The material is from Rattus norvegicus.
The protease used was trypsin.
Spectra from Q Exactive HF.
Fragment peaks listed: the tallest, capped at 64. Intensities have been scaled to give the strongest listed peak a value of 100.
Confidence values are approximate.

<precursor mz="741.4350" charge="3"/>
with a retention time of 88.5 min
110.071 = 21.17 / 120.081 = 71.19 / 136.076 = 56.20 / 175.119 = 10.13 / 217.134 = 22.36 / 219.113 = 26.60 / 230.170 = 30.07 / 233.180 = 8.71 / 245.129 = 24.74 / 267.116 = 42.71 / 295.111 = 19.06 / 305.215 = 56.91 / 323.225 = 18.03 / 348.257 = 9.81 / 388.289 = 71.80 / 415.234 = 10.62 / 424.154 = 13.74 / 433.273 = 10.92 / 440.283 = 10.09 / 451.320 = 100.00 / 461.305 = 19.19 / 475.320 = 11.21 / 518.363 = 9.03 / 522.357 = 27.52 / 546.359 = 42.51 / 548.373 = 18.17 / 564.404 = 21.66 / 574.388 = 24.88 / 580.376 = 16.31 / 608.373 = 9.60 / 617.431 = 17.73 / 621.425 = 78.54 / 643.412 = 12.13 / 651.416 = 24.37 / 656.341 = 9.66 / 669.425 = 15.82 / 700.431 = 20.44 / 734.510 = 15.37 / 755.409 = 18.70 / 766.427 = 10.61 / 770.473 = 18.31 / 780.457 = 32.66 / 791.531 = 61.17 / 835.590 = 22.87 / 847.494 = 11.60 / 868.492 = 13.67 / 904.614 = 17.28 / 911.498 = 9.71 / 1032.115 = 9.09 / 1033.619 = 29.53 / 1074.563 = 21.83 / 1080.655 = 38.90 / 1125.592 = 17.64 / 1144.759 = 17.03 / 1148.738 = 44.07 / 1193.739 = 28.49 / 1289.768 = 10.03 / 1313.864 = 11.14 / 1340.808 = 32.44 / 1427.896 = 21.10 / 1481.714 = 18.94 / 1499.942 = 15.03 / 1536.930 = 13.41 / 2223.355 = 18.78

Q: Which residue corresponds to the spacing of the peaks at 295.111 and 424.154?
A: Gap 129.043: glutamate (E), residue mass 129.043.

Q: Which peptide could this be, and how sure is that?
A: YMEAFK(tmtpro)PFLGIGLK(tmtpro) (near certain, 99%)

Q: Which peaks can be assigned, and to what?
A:
120.081	immonium F
136.076	immonium Y
267.116	a2
295.111	b2
305.215	intact tag
415.234	int PFLG
424.154	b3
451.320	y1
564.404	y2
621.425	y3
651.416	int AFK(tmtpro)
734.510	y4
780.457	int EAFK(tmtpro)
791.531	y5
904.614	y6
1074.563	b6
1148.738	y8